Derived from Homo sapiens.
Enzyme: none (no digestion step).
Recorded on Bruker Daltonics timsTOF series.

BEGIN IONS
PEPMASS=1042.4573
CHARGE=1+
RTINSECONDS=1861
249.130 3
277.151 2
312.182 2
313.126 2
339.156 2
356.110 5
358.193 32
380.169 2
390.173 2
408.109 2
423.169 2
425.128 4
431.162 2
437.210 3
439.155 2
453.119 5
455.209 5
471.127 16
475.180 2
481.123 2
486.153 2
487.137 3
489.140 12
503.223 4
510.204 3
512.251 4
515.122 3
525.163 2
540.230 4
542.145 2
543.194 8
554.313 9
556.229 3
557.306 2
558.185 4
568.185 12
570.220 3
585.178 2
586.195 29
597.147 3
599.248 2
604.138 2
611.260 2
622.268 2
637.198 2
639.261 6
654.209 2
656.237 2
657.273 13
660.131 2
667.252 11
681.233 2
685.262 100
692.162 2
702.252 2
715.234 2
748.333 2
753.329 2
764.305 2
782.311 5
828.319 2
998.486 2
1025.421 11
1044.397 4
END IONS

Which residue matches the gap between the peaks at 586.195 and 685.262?
A residue mass of 99.068, that of valine (V), matches the observed gap of 99.067.

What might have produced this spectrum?
EEDDPVPEI
Assignment confidence: 99%

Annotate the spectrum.
685.26  b6
358.19  y3
586.20  b5
471.13  b4-18
657.27  a6
568.19  b5-18
489.14  b4
667.25  b6-18
1025.42  p-17
554.31  y5
782.31  b7
764.31  b7-18

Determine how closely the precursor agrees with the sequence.
Against the calculated m/z of 1042.4575, the error is -0.2 ppm.

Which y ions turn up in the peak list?
y3 and y5.